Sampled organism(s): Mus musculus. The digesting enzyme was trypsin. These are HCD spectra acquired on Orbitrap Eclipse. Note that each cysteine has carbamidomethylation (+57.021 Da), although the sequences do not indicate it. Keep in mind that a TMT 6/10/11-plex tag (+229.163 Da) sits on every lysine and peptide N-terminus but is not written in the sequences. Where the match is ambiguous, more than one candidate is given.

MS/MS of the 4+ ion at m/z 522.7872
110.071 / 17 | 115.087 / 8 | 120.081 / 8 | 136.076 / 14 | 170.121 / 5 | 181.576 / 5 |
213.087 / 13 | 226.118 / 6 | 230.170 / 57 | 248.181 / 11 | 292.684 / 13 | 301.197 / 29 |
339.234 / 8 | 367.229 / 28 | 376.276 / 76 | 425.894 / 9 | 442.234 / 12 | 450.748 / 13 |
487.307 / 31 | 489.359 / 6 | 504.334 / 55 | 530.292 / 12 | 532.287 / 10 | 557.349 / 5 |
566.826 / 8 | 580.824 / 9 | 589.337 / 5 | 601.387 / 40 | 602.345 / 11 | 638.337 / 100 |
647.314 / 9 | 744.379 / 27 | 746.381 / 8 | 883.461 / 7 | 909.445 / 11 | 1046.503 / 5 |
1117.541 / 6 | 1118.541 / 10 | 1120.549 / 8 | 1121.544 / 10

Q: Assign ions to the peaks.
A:
Imm-H	110.071
Imm-F	120.081
Imm-Y	136.076
internal DP	213.087
internal PQ	226.118
tag ion	230.170
y(3)-NH3(2+)	292.684
y(3)(2+)	301.197
a(1)	339.234
b(1)	367.229
y(1)	376.276
b(8)(3+)	425.894
b(5)-NH3(2+)	442.234
b(5)(2+)	450.748
y(2)-NH3	487.307
y(2)	504.334
b(2)	530.292
internal DRLF	532.287
b(7)(2+)	580.824
y(3)	601.387
b(8)(2+)	638.337
b(5)-NH3	883.461

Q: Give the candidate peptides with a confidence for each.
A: HYVDRLFDPDPQK, very high

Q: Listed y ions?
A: y1, y2 and y3.